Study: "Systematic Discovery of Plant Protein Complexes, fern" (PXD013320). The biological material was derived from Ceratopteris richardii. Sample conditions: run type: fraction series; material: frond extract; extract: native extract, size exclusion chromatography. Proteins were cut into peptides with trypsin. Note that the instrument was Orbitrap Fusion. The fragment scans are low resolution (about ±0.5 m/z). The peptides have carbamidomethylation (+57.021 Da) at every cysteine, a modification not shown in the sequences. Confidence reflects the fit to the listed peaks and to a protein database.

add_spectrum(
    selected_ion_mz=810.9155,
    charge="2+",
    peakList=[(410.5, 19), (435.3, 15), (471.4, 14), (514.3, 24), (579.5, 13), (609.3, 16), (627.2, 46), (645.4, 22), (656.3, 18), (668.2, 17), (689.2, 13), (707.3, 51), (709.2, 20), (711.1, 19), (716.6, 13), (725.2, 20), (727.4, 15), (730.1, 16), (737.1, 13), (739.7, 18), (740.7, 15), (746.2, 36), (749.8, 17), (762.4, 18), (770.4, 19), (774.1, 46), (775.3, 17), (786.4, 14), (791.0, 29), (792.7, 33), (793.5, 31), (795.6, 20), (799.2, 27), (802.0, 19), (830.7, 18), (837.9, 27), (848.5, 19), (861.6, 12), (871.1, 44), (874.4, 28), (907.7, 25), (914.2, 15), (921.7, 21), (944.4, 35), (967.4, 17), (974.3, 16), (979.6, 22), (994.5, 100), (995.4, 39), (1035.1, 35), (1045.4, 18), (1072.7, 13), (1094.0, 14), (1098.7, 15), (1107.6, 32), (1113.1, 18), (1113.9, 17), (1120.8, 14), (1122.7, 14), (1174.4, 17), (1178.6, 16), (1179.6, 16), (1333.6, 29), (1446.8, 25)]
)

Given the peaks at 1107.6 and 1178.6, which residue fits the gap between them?
Delta = 71.0; match: alanine (A) (residue mass 71.0).

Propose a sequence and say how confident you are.
EALEAISAEQQYLR (very strong)

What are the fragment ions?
{"994.5": "y8", "707.3": "y5", "627.2": "b6", "995.4": "y8 M+1", "746.2": "y13 2+", "1107.6": "y9", "1333.6": "b12", "1446.8": "b13", "514.3": "b5", "711.1": "y12 2+", "802.0": "parent-H2O 2+", "609.3": "b6-H2O", "1178.6": "y10"}

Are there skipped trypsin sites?
No missed cleavages.

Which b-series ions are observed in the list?
b5, b6, b12 and b13.